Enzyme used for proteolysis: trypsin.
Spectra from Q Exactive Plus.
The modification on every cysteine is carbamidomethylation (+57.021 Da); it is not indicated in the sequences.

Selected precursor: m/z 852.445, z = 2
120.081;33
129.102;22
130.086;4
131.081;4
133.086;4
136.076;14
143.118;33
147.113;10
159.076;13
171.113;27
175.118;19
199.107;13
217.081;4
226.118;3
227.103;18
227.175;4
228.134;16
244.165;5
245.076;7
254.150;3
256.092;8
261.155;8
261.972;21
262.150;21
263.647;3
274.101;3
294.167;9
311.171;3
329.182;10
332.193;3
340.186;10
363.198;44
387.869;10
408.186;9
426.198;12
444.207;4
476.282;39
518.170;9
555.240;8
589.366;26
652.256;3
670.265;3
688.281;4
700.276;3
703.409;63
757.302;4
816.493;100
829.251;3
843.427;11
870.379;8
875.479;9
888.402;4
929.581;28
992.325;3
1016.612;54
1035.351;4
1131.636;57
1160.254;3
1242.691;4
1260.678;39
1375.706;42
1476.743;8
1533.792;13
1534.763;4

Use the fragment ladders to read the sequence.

The precursor at m/z 852.445, charge 2+, has a neutral mass of 1702.875 Da.

Reading from the C-terminal end, the y series starts at water plus a proton (19.018):
y1 175.118: +156.100 = R
y2 262.150: +87.032 = S
y3 363.198: +101.048 = T
y4 476.282: +113.084 = L/I
y5 589.366: +113.084 = L/I
y6 703.409: +114.043 = N
y7 816.493: +113.084 = L/I
y8 929.581: +113.088 = L/I
y9 1016.612: +87.031 = S
y10 1131.636: +115.024 = D
y11 1260.678: +129.042 = E
y12 1375.706: +115.028 = D
y13 1476.743: +101.037 = T
Subtracting the last y ion from MH+: 227.14 = possibly A + R, or L/I + N, or Q + V

Stepping through the b ions from the N-terminus, beginning from a proton (1.007):
b2 171.113: +170.106 = possibly A + V, or G + L/I
b3 228.134: +57.021 = G
b4 329.182: +101.048 = T
b5 444.207: +115.025 = D
b7 688.281: +244.074 = possibly D + E, or M(+15.99) + P
b9 888.402: +200.121 = possibly L/I + S, or T + V

Putting the steps together: {170.106}GTDEDSLLNLLTSR. This is not a full sequence. L = Leu or Ile.

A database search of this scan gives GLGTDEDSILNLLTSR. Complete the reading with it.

- GL: calculated 170.106, observed 170.106
Peptide mass: 1702.874 Da (calculated).

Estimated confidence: 99%
Peak assignments: 175.118 y1, 262.150 y2, 363.198 y3, 476.282 y4, 589.366 y5, 703.409 y6, 816.493 y7, 929.581 y8, 1016.612 y9, 1131.636 y10, 1260.678 y11, 1375.706 y12, 1476.743 y13, 171.113 b2, 228.134 b3, 329.182 b4, 444.207 b5, 688.281 b7, 888.402 b9, 311.171 b4-H2O, 426.198 b5-H2O, 555.240 b6-H2O, 670.265 b7-H2O, 757.302 b8-H2O, 870.379 b9-H2O, 143.118 a2, 131.081 internal GT-CO, 159.076 internal GT, 217.081 internal TD, 227.175 internal IL, 245.076 internal DE, 256.092 internal GTD-H2O, 274.101 internal GTD